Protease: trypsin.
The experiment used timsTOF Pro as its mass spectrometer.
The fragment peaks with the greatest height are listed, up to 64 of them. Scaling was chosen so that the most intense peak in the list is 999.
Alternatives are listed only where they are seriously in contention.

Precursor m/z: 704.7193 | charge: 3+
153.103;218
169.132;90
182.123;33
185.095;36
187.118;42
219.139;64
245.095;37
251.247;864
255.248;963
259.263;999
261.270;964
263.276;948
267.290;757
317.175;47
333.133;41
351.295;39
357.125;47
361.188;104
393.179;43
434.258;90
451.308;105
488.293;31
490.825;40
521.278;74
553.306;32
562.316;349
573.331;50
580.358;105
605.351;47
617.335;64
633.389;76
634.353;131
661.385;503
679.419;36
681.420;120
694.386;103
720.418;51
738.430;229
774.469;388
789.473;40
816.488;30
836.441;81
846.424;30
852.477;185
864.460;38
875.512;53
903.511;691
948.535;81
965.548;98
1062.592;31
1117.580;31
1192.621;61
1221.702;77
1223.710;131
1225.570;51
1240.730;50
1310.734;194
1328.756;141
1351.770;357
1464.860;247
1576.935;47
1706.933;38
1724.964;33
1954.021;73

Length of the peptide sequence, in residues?
Residue count: 13.

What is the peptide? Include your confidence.
- [TMTpro]-EQVLEPM[Oxidation]LNGTEK[TMTpro], confident

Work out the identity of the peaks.
b1 = 434.258; b2 = 562.316; y2 = 580.358; a3 = 633.389; b3 = 661.385; y4-18 = 720.418; y4 = 738.430; b4 = 774.469; y5 = 852.477; a5 = 875.512; b5 = 903.511; y6-17 = 948.535; y8-17 = 1192.621; b9-64 = 1310.734

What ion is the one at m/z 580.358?
m/z 580.358 is y2: the last 2 residues (EK), charge 1+.